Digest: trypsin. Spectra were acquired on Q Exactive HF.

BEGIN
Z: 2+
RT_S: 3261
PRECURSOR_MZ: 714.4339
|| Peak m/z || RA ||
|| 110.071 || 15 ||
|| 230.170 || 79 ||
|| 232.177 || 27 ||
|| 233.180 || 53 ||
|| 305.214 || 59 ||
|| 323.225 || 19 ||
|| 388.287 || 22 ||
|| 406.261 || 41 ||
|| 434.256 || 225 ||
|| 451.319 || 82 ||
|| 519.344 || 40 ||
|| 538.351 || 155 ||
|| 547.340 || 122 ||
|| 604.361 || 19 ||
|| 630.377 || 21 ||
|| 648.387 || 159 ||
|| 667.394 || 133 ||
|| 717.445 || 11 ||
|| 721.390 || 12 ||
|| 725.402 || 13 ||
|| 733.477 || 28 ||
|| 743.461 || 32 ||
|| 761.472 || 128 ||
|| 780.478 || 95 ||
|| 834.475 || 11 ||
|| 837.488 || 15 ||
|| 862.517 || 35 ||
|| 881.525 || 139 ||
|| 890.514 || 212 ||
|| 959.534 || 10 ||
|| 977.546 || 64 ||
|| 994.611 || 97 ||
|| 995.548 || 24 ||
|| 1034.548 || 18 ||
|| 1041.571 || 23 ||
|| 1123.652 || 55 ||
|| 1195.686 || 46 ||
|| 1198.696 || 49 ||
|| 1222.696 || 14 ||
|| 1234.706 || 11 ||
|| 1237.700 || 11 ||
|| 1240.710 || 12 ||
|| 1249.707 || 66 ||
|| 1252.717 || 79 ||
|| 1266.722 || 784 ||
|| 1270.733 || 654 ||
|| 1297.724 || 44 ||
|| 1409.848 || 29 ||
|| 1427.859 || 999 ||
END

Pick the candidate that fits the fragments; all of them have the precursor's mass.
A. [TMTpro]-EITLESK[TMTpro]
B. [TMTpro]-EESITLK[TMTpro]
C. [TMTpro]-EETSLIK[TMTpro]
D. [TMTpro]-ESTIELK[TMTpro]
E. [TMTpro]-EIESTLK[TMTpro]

[TMTpro]-EITLESK[TMTpro], choice A. Ion matches (b and y): 12 for A, 4 for B, 4 for C, 4 for D and 6 for E.

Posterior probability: 0.99
Identified fragments: 305.214 -> cleaved tag, 406.261 -> a1, 434.256 -> b1, 451.319 -> y1, 519.344 -> a2, 538.351 -> y2, 547.340 -> b2, 630.377 -> b3-H2O, 648.387 -> b3, 667.394 -> y3, 733.477 -> a4, 743.461 -> b4-H2O, 761.472 -> b4, 780.478 -> y4, 862.517 -> a5, 881.525 -> y5, 890.514 -> b5, 959.534 -> b6-H2O, 977.546 -> b6, 994.611 -> y6, 1427.859 -> parent